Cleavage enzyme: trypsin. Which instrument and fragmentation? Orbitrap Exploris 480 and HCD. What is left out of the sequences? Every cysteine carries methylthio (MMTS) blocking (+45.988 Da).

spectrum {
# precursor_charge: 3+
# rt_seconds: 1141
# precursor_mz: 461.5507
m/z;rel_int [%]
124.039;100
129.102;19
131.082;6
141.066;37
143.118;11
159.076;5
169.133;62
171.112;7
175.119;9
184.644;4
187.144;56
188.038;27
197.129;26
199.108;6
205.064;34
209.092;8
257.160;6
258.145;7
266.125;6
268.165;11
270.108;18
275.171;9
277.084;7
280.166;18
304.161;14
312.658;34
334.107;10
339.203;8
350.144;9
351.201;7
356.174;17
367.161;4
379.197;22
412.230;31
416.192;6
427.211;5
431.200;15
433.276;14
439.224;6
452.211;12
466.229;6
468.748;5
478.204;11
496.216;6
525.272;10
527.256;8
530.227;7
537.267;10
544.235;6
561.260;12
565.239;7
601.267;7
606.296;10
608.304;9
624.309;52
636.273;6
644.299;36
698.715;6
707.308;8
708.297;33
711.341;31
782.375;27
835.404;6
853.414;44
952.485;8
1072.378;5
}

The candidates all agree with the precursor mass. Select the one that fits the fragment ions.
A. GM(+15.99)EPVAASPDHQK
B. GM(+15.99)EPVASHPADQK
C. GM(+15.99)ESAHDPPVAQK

A; GM(+15.99)EPVAASPDHQK.

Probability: 99%
Peak annotations: y2 = 275.17 | y3 = 412.23 | y4 = 527.26 | y5 = 624.31 | y5²⁺ = 312.66 | y6 = 711.34 | y6²⁺ = 356.17 | y7 = 782.38 | y8 = 853.41 | y8²⁺ = 427.21 | y9 = 952.49 | y10²⁺ = 525.27 | b2 = 205.06 | b3 = 334.11 | b5 = 530.23 | b6 = 601.27 | y1-H2O = 129.10 | y2-H2O = 257.16 | y2-NH3 = 258.15 | y5-H2O = 606.30 | y8-H2O = 835.40 | b2-CH4SO = 141.07 | b3-CH4SO = 270.11 | b4-CH4SO = 367.16 | b5-CH4SO = 466.23 | b6-CH4SO = 537.27 | b7-CH4SO = 608.30 | internal PVA = 268.17 | internal PVAA = 339.20 | internal PDH = 350.14 | internal PDHQ = 478.20